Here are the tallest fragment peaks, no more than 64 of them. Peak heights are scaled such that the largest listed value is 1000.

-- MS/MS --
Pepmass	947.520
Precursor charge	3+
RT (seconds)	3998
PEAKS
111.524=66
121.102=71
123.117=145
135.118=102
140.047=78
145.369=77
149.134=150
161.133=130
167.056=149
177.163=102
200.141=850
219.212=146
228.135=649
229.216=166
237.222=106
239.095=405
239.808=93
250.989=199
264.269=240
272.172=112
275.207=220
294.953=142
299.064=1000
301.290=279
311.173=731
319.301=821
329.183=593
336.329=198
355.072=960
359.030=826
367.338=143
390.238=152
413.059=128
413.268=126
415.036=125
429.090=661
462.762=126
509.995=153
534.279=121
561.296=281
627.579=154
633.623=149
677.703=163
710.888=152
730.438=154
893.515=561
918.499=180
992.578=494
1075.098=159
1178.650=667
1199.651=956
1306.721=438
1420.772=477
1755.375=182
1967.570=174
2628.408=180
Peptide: NITLPHLESQSLSIQWVYNILDKK isolated at M+1, 90%
Formula: C130H207N33O38 | Cleavages seen: 12 of 23 | Organism: Homo sapiens | Order not fixed by the main ion series: N1-I2, P5-E8, S9-S13, N19-L21
Identified fragments:
200.141: a2
228.135: b2
275.207: y2
311.173: b3-18
329.183: b3
390.238: y3
710.888: b13^2+
730.438: y6
893.515: y7
918.499: b8
992.578: y8
1178.650: y9
1199.651: y20^2+
1306.721: y10

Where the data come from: The sample material stems from Homo sapiens. The protein sample was treated with trypsin for digestion. Tandem mass spectra were obtained by HCD.